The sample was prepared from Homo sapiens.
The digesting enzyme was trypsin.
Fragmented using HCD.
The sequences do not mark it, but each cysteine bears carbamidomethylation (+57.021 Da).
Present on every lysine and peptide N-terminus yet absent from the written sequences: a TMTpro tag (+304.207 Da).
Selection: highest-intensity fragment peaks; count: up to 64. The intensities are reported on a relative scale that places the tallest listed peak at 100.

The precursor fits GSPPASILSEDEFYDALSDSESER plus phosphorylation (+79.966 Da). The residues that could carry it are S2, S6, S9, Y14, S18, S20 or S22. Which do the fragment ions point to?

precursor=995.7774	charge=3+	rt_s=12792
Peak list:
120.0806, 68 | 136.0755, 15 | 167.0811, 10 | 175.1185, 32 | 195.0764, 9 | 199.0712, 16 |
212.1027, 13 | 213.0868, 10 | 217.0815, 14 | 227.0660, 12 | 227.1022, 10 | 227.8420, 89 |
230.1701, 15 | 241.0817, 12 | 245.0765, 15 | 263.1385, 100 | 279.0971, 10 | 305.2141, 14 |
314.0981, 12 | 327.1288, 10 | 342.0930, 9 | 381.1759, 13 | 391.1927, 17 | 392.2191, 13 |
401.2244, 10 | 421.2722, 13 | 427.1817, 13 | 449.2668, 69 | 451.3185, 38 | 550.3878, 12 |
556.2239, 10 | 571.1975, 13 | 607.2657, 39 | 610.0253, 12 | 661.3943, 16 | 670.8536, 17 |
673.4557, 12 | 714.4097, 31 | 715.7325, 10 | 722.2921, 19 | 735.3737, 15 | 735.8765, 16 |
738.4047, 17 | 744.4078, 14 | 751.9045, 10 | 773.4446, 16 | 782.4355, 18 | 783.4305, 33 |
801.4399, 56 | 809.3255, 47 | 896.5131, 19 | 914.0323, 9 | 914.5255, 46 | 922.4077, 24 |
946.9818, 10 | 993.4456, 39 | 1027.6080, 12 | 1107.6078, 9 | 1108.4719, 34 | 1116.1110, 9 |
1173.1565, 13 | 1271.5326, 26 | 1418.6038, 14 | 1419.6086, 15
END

The evidence from b6 at 801.4399, b7 at 914.5255 and b8 at 1027.6080 fits S9 and not S6. Agreement with y11 at 1271.5326 and y12 at 1418.6038 is found for S9 but not for Y14. For b2 at 449.2668, b6 at 801.4399 and b7 at 914.5255, S9 gives a match and placement on S2 gives none. S9 carries the modification: GSPPASILS[Phospho]EDEFYDALSDSESER.

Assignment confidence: firm
Interpreted peaks: 120.0806 (imm F); 136.0755 (imm Y); 175.1185 (y1); 199.0712 (int(SE-H2O)); 217.0815 (int(SE)); 227.0660 (int(ED-H2O)); 245.0765 (int(ED)); 279.0971 (int(YD)); 305.2141 (intact tag); 391.1927 (y3); 421.2722 (a2); 449.2668 (b2); 607.2657 (y5); 714.4097 (b5); 722.2921 (y6); 773.4446 (a6); 783.4305 (b6-H2O); 801.4399 (b6); 809.3255 (y7); 896.5131 (b7-H2O); 914.5255 (b7); 922.4077 (y8); 993.4456 (y9); 1027.6080 (b8); 1108.4719 (y10); 1271.5326 (y11); 1418.6038 (y12); 1419.6086 (y12 13C)